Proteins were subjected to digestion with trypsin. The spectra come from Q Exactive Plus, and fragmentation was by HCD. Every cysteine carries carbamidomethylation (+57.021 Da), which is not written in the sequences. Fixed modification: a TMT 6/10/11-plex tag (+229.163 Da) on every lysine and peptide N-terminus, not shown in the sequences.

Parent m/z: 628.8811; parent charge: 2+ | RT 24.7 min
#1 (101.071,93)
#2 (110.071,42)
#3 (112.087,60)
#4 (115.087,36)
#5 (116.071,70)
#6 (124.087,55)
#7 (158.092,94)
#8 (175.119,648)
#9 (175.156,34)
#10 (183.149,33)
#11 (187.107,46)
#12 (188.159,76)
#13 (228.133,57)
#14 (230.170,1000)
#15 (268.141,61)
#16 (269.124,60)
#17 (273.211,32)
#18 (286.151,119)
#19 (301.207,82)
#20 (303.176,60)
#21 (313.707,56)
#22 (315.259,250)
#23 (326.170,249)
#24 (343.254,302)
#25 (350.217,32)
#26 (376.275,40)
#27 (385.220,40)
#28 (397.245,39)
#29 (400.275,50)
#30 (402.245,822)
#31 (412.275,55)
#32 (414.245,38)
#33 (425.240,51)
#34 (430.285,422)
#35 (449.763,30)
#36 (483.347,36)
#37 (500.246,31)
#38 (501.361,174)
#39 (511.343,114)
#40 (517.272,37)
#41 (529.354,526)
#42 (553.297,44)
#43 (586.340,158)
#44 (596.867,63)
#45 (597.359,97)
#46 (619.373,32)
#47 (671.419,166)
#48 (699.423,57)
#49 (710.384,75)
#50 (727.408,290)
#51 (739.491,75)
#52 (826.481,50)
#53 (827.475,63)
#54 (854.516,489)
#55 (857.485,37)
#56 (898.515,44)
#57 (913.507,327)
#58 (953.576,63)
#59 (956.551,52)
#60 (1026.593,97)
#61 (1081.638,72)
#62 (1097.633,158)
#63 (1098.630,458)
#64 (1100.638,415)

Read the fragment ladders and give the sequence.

With a charge of 2+, the precursor at m/z 628.8811 amounts to 1255.748 Da as a neutral molecule.

y ions, from the C-terminus, starting at water plus a proton (19.018):
y1 175.119: +156.101 = R
y(n) 671.419: +496.300 = a gap, not read here
y(n) 857.485: +186.066 = maybe W, or A + D, or E + G; order not shown
y(n) 956.551: +99.066 = V
Taking the last y ion from MH+ leaves 300.20 = A with the terminal +229.16

We read the b series from the N-terminus, starting from a proton (1.007):
b1 301.207: +300.200 = A with the terminal +229.16
b2 400.275: +99.068 = V
b(n) 586.340: +186.065 = maybe W, or A + D, or E + G; order not shown
b(n) 699.423: +113.083 = L/I
b(n) 827.475: +128.052 = Q
b(n) 898.515: +71.040 = A
Whole peptide (MH+, less water) minus the last b ion: 340.23 = a gap, not read here

The complement of y 175.119 lies 184.13 from b 898.515: maybe A + L/I; order not shown

So far the sequence reads AV<gap 186.065>LQA<gap 184.13>R, with masses in place of the unread parts. Each L may be isoleucine.

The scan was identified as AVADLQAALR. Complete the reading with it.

186.065 = AD (calculated 186.064)
184.13 = AL (calculated 184.121)
Whole peptide: calculated 1255.745 Da, measured 1255.748.

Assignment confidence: fairly high, 95%
Assignments:
Imm-Q	101.071
Imm-R-NH3	112.087
y1-NH3	158.092
y1	175.119
intact tag	230.170
a1	273.211
b1	301.207
b2	400.275
b4	586.340
y6	671.419
b5	699.423
b6	827.475
y8	857.485
b7	898.515
y9	956.551
Likely interfering peptide: ISVPLDVQR (2+, m/z 628.38): y2 303.176, y3 402.245, b2 430.285, y4 517.272, b3 529.354, y6 727.408, b5 739.491, y7 826.481, b6 854.516, y8 913.507, b8 1081.638